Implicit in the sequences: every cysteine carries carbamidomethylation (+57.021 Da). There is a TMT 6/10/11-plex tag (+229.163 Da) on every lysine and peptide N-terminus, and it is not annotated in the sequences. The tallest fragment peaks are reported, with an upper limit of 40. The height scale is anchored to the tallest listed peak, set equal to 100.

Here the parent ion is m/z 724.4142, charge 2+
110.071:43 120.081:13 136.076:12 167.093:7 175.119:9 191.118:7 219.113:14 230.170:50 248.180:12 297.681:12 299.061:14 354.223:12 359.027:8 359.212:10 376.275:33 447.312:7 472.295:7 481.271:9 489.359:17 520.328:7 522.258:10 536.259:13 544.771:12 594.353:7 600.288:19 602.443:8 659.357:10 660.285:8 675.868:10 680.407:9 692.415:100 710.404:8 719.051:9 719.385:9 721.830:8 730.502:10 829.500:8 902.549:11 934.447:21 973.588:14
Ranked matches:
- EIM[Oxidation]PELNK - good
Calculated monoisotopic mass: 1446.8158 Da
Cleavages seen: 4 of 7
Order not fixed by the main ion series: P4-N7
Explained peaks: 376.275 -> y1, 829.500 -> y5, 359.212 -> b1, 472.295 -> b2, 692.415 -> parent-CH4SO++, 230.170 -> tag ion

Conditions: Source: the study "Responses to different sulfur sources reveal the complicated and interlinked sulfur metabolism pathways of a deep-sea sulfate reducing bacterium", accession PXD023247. Organism of origin: Oceanidesulfovibrio marinus. Sample details: run type: fraction series; strain: CS1; material: cells. The protease used was trypsin. The mass spectrometer used was Q Exactive Plus, with HCD as the fragmentation method.